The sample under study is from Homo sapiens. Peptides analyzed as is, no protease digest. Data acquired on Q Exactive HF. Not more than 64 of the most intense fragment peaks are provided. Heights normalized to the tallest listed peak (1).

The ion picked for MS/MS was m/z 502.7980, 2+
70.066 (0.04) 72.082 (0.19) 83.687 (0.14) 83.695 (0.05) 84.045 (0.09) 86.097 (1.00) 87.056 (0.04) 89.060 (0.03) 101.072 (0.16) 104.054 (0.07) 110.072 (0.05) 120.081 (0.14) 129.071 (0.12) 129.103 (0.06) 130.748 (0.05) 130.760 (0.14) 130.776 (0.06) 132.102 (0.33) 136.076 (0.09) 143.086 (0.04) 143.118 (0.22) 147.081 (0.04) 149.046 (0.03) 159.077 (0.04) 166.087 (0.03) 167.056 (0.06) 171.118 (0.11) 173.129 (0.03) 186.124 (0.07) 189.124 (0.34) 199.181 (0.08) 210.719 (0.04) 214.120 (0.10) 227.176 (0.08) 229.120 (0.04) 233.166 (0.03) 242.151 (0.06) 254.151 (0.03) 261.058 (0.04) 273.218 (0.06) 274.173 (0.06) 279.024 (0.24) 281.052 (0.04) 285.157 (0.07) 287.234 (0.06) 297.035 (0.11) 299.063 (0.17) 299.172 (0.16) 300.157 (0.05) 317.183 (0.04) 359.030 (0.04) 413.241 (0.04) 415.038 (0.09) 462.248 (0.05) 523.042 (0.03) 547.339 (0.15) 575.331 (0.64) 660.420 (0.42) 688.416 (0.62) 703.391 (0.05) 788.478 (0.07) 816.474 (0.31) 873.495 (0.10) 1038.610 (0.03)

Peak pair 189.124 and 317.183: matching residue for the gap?
The interval measures 128.059 and matches glutamine (Q), residue mass 128.059.

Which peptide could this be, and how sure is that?
1. GRTFLLQGL: secure

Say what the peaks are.
| m/z | ion |
|---|---|
| 84.05 | immonium Q-NH3 |
| 86.10 | immonium L/I |
| 101.07 | immonium Q |
| 120.08 | immonium F |
| 132.10 | y1 |
| 189.12 | y2 |
| 199.18 | internal LL-CO |
| 227.18 | internal LL |
| 242.15 | internal LQ |
| 299.17 | y3-H2O |
| 300.16 | y3-NH3 |
| 317.18 | y3 |
| 413.24 | y4-NH3 |
| 462.25 | b4 |
| 547.34 | a5 |
| 575.33 | b5 |
| 660.42 | a6 |
| 688.42 | b6 |
| 788.48 | a7 |
| 816.47 | b7 |
| 873.50 | b8 |

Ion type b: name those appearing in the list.
b4, b5, b6, b7 and b8.

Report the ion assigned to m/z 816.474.
Ion: b7. m/z: 816.474. Corresponds to the first 7 residues (GRTFLLQ), charge 1+.

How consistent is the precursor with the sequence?
The m/z should be 502.7980 in theory, so the error is 0.0 ppm.